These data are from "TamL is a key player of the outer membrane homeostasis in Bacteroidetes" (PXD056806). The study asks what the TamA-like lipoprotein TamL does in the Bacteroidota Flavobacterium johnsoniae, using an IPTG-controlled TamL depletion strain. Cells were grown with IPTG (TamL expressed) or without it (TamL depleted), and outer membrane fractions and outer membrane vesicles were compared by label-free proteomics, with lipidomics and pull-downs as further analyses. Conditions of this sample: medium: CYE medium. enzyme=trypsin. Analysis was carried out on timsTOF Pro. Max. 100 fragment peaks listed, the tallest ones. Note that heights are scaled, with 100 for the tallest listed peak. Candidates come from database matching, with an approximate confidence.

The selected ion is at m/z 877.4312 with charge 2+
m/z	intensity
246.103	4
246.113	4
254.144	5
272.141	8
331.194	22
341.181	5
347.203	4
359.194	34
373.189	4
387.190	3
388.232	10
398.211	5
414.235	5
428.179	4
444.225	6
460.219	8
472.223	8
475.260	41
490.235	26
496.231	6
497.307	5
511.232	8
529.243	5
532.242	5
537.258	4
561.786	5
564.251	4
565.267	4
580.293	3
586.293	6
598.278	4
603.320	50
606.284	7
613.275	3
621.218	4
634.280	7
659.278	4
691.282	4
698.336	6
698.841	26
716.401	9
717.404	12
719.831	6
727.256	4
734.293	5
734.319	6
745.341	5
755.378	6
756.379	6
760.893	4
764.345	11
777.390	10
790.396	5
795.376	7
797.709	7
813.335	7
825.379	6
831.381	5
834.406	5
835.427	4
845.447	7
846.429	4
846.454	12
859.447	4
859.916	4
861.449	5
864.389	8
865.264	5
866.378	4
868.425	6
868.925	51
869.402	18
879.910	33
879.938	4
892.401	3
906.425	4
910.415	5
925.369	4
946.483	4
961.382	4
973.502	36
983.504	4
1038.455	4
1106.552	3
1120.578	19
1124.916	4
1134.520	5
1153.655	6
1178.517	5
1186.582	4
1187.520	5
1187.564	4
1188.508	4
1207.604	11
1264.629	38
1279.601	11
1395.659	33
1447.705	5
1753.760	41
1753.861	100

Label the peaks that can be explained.
246.113 b3, 272.141 y2-NH3, 341.181 b4-H2O, 359.194 b4, 373.189 internal ALMG, 388.232 y3, 472.223 b5-H2O, 475.260 y4, 490.235 b5, 529.243 b6-H2O, 586.293 y5-NH3, 603.320 y5, 634.280 b7, 698.336 y12++, 716.401 y6, 790.396 y14++, 845.447 y7, 868.425 parent-H2O++, 868.925 parent-NH3++, 892.401 b9-NH3, 973.502 y8, 1038.455 b10, 1120.578 y9, 1134.520 b11-NH3, 1207.604 y10, 1264.629 y11, 1279.601 b12, 1395.659 y12, 1447.705 b14-H2O, 1753.861 parent

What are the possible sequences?
1) SSALMGSFQEIQSVNR	high, 99%

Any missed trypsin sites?
The peptide contains none.

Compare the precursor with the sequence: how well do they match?
With a calculated m/z of 877.4305, the error comes to +0.8 ppm.

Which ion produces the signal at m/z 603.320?
The m/z 603.320 peak is y5, meaning the last 5 residues (QSVNR), charge 1+.

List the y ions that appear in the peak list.
y3, y4, y5, y6, y7, y8, y9, y10, y11, y12 and y14.